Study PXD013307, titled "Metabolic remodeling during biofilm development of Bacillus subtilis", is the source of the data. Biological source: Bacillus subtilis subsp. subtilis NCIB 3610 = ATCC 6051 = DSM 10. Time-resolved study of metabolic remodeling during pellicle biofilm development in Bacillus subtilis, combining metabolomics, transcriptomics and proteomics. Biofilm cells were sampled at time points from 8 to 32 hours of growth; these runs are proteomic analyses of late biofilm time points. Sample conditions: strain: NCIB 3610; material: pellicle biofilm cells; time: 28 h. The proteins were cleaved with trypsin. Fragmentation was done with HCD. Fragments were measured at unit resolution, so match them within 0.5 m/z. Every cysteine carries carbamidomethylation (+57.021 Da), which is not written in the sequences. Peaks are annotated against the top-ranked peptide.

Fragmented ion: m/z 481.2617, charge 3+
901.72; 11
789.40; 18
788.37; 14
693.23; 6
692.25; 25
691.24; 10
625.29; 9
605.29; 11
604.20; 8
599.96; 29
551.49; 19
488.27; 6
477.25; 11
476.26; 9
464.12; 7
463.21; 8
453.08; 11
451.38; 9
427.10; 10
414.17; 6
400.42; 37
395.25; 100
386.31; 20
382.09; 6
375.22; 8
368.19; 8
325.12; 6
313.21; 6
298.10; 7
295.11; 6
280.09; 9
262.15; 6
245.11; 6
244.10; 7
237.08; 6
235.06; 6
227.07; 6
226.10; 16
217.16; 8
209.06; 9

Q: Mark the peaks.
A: 226.10 (b2-H2O), 244.10 (b2), 375.22 (y3), 400.42 (y10^3 or b7-H2O^2), 451.38 (y7^2), 488.27 (y4), 551.49 (y9^2), 599.96 (y10^2), 625.29 (y5), 788.37 (y6), 901.72 (y7)

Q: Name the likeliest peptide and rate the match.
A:
1) ENPSLLYHLVEK - confident